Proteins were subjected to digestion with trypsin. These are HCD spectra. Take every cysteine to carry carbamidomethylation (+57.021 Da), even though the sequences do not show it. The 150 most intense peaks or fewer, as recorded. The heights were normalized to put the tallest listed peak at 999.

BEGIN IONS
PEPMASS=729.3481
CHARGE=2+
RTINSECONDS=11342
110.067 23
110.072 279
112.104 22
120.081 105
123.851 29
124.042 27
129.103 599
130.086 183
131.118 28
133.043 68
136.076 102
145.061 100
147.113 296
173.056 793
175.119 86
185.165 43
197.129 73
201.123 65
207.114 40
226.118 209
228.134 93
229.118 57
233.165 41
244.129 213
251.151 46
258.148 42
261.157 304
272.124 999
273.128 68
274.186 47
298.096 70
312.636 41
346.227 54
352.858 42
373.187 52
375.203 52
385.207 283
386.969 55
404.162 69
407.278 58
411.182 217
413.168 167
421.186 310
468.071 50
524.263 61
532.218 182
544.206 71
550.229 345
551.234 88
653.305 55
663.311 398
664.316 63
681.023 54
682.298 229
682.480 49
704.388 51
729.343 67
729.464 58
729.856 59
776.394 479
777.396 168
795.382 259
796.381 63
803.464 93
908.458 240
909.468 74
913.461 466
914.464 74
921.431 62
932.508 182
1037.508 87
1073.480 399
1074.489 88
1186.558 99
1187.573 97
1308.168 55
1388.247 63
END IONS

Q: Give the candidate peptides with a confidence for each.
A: [+43.0058]-EVLCHLIECNK
Estimated probability: 99%

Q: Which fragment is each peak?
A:
b2+: 272.124
b1+: 173.056
y1-H2O+: 129.103
y6+: 776.394
y7+: 913.461
y8+: 1073.480
y5+: 663.311
y4+: 550.229
y3+: 421.186
y2+: 261.157
y1+: 147.113
b3+: 385.207
imm. H: 110.072
b6+: 795.382
b7+: 908.458
b5+: 682.298
internal LCH: 411.182
a2+: 244.129
y1-NH3+: 130.086
y4-H2O+: 532.218
y6+ M+1: 777.396
a1+: 145.061
y9+: 1186.558
y4+ M+1: 551.234
y8+ M+1: 1074.489
b8+: 1037.508
b7+ M+1: 909.468
y7+ M+1: 914.464
internal CH: 298.096
y3-NH3+: 404.162
imm. C(cam): 133.043
b2+ M+1: 273.128
precursor++: 729.343
y5+ M+1: 664.316
b6+ M+1: 796.381
internal LCHL: 524.263
internal HL: 251.151

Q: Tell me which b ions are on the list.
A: b1, b2, b3, b5, b6, b7 and b8.